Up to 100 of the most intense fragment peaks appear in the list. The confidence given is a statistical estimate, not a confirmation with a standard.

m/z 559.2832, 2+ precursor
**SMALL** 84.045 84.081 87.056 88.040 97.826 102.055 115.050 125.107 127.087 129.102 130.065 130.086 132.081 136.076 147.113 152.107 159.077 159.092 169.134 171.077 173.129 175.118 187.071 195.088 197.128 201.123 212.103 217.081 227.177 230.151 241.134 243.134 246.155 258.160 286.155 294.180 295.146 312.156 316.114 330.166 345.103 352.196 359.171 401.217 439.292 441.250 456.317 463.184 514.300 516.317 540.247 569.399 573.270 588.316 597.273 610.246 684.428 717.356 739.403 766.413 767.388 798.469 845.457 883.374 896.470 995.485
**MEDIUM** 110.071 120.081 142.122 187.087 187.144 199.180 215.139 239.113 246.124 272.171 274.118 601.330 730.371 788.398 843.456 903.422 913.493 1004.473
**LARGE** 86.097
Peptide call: LTDAEFFFK
Estimated confidence: near certain, 99%
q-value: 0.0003
Organism: Pseudomonas aeruginosa
Order not shown by the fragments: none
Peak identities: 84.045 E-H2O immonium, 84.081 K-NH3 immonium, 86.097 L/I immonium, 88.040 D immonium, 102.055 E immonium, 120.081 F immonium, 129.102 y1-H2O+, 130.086 y1-NH3+, 147.113 y1+, 159.077 int DA-CO, 187.071 int DA, 187.144 a2+, 197.128 b2-H2O+, 215.139 b2+, 217.081 int TD, 294.180 y2+, 295.146 int FF, 312.156 b3-H2O+, 316.114 int DAE, 330.166 b3+, 441.250 y3+, 463.184 int DAEF, 588.316 y4+, 717.356 y5+, 788.398 y6+, 903.422 y7+, 1004.473 y8+

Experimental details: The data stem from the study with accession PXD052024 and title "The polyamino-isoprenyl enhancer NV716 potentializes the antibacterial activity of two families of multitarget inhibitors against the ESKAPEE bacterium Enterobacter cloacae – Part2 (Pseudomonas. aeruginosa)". The sample under study is from Pseudomonas aeruginosa BWHPSA046. Target proteins of the cyclophostin/cyclipostin analog inhibitor probe CyC32yne were captured from a total lysate of Pseudomonas aeruginosa PAO1 by click-chemistry activity-based protein profiling. Probe-treated lysate was compared with a DMSO control lysate by label-free proteomics. Experimental condition: strain: PAO1; material: total cell lysate; extract: streptavidin enrichment of desthiobiotin-clicked proteins. enzyme=trypsin. Recorded on Q Exactive Plus. Processing: isotope clusters collapsed and converted to charge 1; other peaks left as measured.